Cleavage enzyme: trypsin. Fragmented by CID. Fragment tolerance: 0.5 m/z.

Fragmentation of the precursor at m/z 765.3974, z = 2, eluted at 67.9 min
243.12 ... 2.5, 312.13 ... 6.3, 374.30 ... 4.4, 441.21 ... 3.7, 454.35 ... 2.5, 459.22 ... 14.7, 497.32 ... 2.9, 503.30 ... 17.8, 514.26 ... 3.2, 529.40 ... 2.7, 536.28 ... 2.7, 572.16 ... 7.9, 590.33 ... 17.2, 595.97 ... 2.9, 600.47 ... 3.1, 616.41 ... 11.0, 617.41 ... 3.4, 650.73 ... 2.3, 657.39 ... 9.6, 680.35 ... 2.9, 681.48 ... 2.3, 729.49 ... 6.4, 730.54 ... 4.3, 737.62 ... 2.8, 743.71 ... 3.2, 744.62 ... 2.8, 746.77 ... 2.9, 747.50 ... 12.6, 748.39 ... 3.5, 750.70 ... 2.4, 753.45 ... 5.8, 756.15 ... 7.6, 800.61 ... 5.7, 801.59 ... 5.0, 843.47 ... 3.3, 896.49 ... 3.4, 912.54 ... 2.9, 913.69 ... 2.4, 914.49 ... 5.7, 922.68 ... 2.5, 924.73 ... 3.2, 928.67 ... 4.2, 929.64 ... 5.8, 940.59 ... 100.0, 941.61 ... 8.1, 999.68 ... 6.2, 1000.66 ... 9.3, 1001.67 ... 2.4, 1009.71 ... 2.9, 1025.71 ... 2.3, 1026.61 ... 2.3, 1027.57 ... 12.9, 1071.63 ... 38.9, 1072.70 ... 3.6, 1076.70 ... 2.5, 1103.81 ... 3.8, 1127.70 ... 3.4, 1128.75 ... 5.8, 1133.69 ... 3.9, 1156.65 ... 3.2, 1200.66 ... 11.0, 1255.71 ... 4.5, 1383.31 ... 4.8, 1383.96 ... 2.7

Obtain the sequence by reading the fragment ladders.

Precursor at m/z 765.3974 and 2+, hence neutral mass 1528.780 Da.

y series, C-terminal residue first, counted from water plus a proton (19.018):
y 374.30: +355.28 = a gap, left open
y 503.30: +129.00 = E
y 616.41: +113.11 = L/I
y 729.49: +113.08 = L/I
y 843.47: +113.98 = N
y 940.59: +97.12 = P
y 1071.63: +131.04 = M
y 1200.66: +129.03 = E
Delta (MH+ - last y): 329.13 = a gap, left open

b series, read from the N-terminus, starting from a proton (1.007):
b 459.22: +458.21 = a gap, left open
b 590.33: +131.11 = M
b 914.49: +324.16 = a gap, left open
b 1027.57: +113.08 = L/I
b 1156.65: +129.08 = E
b 1255.71: +99.06 = V
Between the last b ion and the whole peptide (MH+ - H2O): 256.07 = perhaps K/Q + K/Q

Combined: [329.13]EMPNLLEV[256.07]. These steps give only the mass of each gap. I and L are not distinguished.

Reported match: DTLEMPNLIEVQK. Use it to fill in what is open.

DTL weighs 329.159, for the gap of 329.13.
QK weighs 256.154, for the gap of 256.07.
Its calculated mass is 1528.781 Da, and the precursor gives 1528.780.

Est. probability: 99%
Assigned peaks: 374.30 y3 | 503.30 y4 | 616.41 y5 | 729.49 y6 | 843.47 y7 | 940.59 y8 | 1071.63 y9 | 1200.66 y10 | 657.39 y11++ | 459.22 b4 | 590.33 b5 | 914.49 b8 | 1027.57 b9 | 1156.65 b10 | 1255.71 b11 | 312.13 b3-H2O | 441.21 b4-H2O | 896.49 b8-H2O | 617.41 y5 M+1 | 941.61 y8 M+1 | 1072.70 y9 M+1